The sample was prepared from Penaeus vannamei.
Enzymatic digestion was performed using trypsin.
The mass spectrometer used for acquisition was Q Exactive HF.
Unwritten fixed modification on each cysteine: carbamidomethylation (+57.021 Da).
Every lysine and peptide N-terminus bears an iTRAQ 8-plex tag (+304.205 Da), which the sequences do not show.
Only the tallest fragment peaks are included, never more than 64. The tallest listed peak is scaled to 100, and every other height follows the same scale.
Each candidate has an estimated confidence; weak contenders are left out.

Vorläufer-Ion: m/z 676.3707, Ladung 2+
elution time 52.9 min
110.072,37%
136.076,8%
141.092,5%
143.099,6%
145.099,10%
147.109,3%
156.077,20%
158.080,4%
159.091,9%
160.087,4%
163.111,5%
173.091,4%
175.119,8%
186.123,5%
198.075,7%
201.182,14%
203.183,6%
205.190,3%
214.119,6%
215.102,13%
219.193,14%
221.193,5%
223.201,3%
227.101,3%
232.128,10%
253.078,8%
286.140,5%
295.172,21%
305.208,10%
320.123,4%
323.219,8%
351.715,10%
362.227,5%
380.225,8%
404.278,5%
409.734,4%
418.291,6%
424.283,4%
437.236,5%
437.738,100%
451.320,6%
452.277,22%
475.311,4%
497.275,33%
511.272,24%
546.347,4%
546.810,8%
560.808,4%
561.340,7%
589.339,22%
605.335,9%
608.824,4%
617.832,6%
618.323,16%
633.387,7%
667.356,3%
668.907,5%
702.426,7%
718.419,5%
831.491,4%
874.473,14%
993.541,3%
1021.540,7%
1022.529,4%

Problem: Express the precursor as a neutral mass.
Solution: The neutral mass is 1350.727 Da, from (m/z − 1.00728) × 2.

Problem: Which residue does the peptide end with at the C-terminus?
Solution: The residue is valine (V).

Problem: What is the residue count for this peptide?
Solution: The peptide is 9 residues long.

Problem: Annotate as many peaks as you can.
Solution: {"110.072": "imm(H)", "214.119": "y2-H2O", "215.102": "y2-NH3", "232.128": "y2", "286.140": "internal LGD", "320.123": "internal GDF", "380.225": "b4²⁺", "424.283": "a1", "437.738": "b5²⁺", "452.277": "b1", "511.272": "b6²⁺", "560.808": "b7²⁺", "561.340": "a2", "589.339": "b2", "608.824": "b8-H2O²⁺", "617.832": "b8²⁺", "667.356": "p-H2O²⁺", "702.426": "b3", "874.473": "b5", "993.541": "a6", "1021.540": "b6"}

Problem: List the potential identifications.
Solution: FHLGDFVNV, 0.99

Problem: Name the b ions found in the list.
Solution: b1, b2, b3, b4, b5, b6, b7 and b8.